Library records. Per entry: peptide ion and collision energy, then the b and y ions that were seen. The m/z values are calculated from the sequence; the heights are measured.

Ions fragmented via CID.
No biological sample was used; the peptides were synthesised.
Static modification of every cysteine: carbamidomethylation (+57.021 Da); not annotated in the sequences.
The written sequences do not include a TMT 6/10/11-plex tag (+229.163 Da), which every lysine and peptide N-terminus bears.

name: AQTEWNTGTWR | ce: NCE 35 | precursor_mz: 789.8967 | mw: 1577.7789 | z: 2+
Ion m/z, Relative intensity, Ion
301.207, 272, b1
361.198, 68, y2
429.266, 363, b2
462.246, 45, y3
519.267, 136, y4
530.314, 250, b3
620.315, 182, y5
659.356, 999, b4
734.358, 227, y6
845.435, 318, b5
920.437, 976, y7
959.478, 386, b6
1049.480, 295, y8
1060.526, 227, b7
1117.548, 182, b8
1150.528, 477, y9
1218.595, 340, b9
1278.586, 386, y10
1404.675, 182, b10
//

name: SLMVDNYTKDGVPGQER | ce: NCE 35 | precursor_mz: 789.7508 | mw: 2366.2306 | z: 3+
Ion m/z, Relative intensity, Ion
304.162, 11, y2
317.202, 42, b1
343.185, 21, y6++
429.209, 21, y8++
430.286, 85, b2
432.220, 21, y3
489.242, 32, y4
561.327, 117, b3
586.294, 319, y5
607.838, 85, y9++
658.362, 64, y10++
660.395, 106, b4
685.363, 96, y6
739.894, 170, y11++
742.384, 819, y7
755.921, 202, b9++
775.422, 627, b5
796.915, 191, y12++
813.434, 999, b10++
841.945, 255, b11++
854.429, 42, y13++
857.411, 64, y8
889.465, 64, b6
891.479, 414, b12++
903.963, 96, y14++
940.005, 11, b13++
968.516, 21, b14++
969.483, 96, y15++
1026.025, 64, y16++
1032.545, 53, b15++
1052.528, 42, b7
1097.067, 181, b16++
1153.576, 11, b8
1214.669, 21, y9
1315.717, 21, y10
1625.861, 11, b10
1781.951, 11, b12
//

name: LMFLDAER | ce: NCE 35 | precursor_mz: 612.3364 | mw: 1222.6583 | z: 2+
Ion m/z, Relative intensity, Ion
175.119, 60, y1
343.254, 100, b1
375.199, 659, y3
375.693, 70, y6++
474.295, 100, b2
490.226, 30, y4
603.310, 100, y5
621.363, 90, b3
734.447, 80, b4
750.378, 80, y6
849.474, 999, b5
881.419, 170, y7
920.511, 80, b6
1049.554, 210, b7
//